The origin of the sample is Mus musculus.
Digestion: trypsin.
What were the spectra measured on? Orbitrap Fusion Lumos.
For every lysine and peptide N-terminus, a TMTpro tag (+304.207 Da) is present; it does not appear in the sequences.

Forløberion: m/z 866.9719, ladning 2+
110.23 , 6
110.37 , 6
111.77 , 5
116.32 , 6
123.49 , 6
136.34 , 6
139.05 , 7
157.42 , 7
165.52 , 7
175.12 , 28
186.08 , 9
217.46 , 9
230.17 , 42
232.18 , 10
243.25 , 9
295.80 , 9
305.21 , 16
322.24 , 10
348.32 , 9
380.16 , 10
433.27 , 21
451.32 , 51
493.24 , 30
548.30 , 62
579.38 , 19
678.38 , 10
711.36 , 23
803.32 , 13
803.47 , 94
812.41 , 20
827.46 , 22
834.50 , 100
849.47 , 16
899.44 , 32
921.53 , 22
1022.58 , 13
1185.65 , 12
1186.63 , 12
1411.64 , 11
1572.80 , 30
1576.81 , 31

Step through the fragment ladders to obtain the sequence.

The precursor at m/z 866.9719 with charge 2+ has a neutral mass of 1731.929 Da.

y series, reading in from the C-terminus, initial value water plus a proton (19.018):
y1 451.32: +432.30 = K(+304.21)
y2 579.38: +128.06 = Q
y? 834.50: +255.12 = a gap of unknown composition
y? 921.53: +87.03 = S
y? 1022.58: +101.05 = T
y? 1185.65: +163.07 = Y
Beyond the last y ion, up to the whole peptide (MH+): 547.29 = a gap that may be D + Q, or E + N, after taking off the terminal +304.21 (this step gives no order)

b-ion series, N-terminus onward, starting at 1.007 (a proton):
b1 433.27: +432.26 = Q with the terminal +304.21
b2 548.30: +115.03 = D
b3 711.36: +163.06 = Y
b4 812.41: +101.05 = T
b5 899.44: +87.03 = S

Together the steps give QDYTS<255.12>QK, with each open stretch written as its mass.

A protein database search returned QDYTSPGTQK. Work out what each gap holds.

- PGT: calculated 255.122, observed 255.12
Calculated mass 1731.929 Da; observed 1731.929 Da.

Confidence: secure
Labelled peaks:
y1 451.32
y2 579.38
y5 834.50
y6 921.53
y7 1022.58
y8 1185.65
b1 433.27
b2 548.30
b3 711.36
b4 812.41
b5 899.44
tag ion 305.21